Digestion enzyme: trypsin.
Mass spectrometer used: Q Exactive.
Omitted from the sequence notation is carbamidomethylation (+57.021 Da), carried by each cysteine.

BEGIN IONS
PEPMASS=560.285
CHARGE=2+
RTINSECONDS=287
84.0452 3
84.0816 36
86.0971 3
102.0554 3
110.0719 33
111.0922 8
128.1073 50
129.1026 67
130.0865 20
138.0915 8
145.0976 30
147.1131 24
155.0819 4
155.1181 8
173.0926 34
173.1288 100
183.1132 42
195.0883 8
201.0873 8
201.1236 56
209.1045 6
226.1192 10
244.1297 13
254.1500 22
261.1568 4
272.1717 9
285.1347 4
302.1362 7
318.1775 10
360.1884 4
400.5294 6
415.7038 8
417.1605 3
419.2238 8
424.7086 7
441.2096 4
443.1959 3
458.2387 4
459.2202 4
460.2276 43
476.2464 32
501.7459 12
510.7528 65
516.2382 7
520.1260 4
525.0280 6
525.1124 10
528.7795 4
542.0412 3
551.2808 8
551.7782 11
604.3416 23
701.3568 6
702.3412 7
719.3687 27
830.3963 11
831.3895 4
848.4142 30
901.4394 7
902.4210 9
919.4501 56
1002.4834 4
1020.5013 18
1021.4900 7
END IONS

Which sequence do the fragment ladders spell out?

The neutral mass is 1118.555 Da for the 2+ precursor at m/z 560.285.

y series read C-terminus first; origin at water plus a proton (19.018):
y1 147.1131: +128.0953 = K
y2 261.1568: +114.0437 = N
y3 318.1775: +57.0207 = G
y4 419.2238: +101.0463 = T
y5 476.2464: +57.0226 = G
y6 604.3416: +128.0952 = K
y7 719.3687: +115.0271 = D
y8 848.4142: +129.0455 = E
y9 919.4501: +71.0359 = A
y10 1020.5013: +101.0512 = T
Going from the last y ion to the whole peptide (MH+): 99.06 = V

b ions: N-terminus first, starting mass one proton (1.007):
b2 201.1236: +200.1163 = a gap consistent with L/I + S, or T + V
b? 701.3568: +500.2332 = an unresolved gap

The spectrum is assigned to VTAEDKGTGNK, calculated mass 1118.557 Da.

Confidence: 99%
Matched peaks: 147.1131 [y1]; 261.1568 [y2]; 318.1775 [y3]; 419.2238 [y4]; 476.2464 [y5]; 604.3416 [y6]; 719.3687 [y7]; 360.1884 [y7²⁺]; 848.4142 [y8]; 424.7086 [y8²⁺]; 919.4501 [y9]; 460.2276 [y9²⁺]; 1020.5013 [y10]; 510.7528 [y10²⁺]; 201.1236 [b2]; 701.3568 [b7]; 129.1026 [y1-H2O]; 130.0865 [y1-NH3]; 244.1297 [y2-NH3]; 458.2387 [y5-H2O]; 459.2202 [y5-NH3]; 702.3412 [y7-NH3]; 830.3963 [y8-H2O]; 831.3895 [y8-NH3]; 415.7038 [y8-H2O²⁺]; 901.4394 [y9-H2O]; 902.4210 [y9-NH3]; 1002.4834 [y10-H2O]; 501.7459 [y10-H2O²⁺]; 183.1132 [b2-H2O]; 254.1500 [b3-H2O]; 173.1288 [a2]; 551.2808 [precursor-H2O²⁺]; 551.7782 [precursor-NH3²⁺]; 145.0976 [internal-TA-CO]; 155.0819 [internal-TA-H2O]; 173.0926 [internal-TA]; 201.0873 [internal-AE]; 302.1362 [internal-TAE]; 417.1605 [internal-TAED]; 84.0452 [E-H2O immonium]; 84.0816 [K-NH3 immonium]; 102.0554 [E immonium]